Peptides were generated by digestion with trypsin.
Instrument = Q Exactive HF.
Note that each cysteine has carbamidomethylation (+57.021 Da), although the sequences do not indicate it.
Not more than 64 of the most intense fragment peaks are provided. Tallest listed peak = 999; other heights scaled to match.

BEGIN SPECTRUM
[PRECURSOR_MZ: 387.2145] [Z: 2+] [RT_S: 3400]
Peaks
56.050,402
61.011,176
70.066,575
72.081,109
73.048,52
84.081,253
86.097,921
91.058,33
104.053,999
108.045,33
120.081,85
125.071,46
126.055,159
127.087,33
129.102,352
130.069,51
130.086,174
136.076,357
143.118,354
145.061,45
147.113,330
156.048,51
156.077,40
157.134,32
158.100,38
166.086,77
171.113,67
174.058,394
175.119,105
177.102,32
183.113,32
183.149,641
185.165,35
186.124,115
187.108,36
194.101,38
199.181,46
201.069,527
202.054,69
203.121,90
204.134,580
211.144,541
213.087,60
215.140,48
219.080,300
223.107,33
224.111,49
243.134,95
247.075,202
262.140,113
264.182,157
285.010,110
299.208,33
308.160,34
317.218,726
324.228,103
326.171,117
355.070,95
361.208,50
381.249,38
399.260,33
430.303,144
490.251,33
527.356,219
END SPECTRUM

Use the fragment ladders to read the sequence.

Precursor record: m/z 387.2145 | charge 2+ | neutral mass 772.414 Da.

y series, C-terminal end first, starting from the mass of water plus a proton (19.018):
y1 147.113: +128.095 = K
y2 204.134: +57.021 = G
y3 317.218: +113.084 = L/I
y4 430.303: +113.085 = L/I
y5 527.356: +97.053 = P
Last y ion to MH+: 246.07 = possibly D + M

From these steps alone: [gap 246.07]PLLGK. L is written for L/I.

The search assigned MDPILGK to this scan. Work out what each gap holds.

MD weighs 246.067, for the gap of 246.07.
Peptide mass: 772.415 Da (calculated).

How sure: 99%
Labelled peaks: 70.07 (Imm-P), 84.08 (Imm-K-NH3), 86.10 (Imm-L/I), 104.05 (Imm-M), 129.10 (y1-H2O), 130.09 (y1-NH3), 143.12 (internal-LG-CO), 147.11 (y1), 171.11 (internal-LG), 183.15 (internal-PI-CO), 186.12 (y2-H2O), 187.11 (y2-NH3), 204.13 (y2), 211.14 (internal-PI), 213.09 (internal-DP), 219.08 (a2), 247.08 (b2), 264.18 (y5++), 299.21 (y3-H2O), 317.22 (y3), 324.23 (internal-PIL), 326.17 (internal-DPI), 381.25 (internal-PILG), 430.30 (y4), 527.36 (y5)